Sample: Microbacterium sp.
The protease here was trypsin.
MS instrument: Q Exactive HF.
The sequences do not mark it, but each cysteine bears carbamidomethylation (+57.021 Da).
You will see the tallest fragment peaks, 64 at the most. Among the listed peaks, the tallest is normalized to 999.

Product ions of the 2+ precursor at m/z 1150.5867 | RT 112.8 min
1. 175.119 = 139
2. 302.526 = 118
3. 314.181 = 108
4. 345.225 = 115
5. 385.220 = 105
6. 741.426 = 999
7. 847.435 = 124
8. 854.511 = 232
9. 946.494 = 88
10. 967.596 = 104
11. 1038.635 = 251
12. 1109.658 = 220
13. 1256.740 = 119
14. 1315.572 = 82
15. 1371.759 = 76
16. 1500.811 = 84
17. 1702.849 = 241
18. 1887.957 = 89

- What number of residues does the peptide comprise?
  A total of 24 residues.

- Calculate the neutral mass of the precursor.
  Result 2299.159 Da; calc: (m/z − 1.00728) × 2.

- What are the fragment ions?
  y1 +R 175.119; y3 +AV 345.225; y7 741.426; y8 +L 854.511; y9 +L 967.596; y10 +A 1038.635; y12 +FA 1256.740; y13 +D 1371.759; y14 +E 1500.811; y18 1887.957

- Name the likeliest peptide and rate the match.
  GGGGLAGQSDEDFAALLPALDAVR
Estimated probability: 90%

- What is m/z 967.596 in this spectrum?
  The m/z 967.596 peak is y9, meaning the last 9 residues (LLPALDAVR), charge 1+.

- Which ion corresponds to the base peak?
  That peak, m/z 741.426, is y7: the last 7 residues (PALDAVR), charge 1+.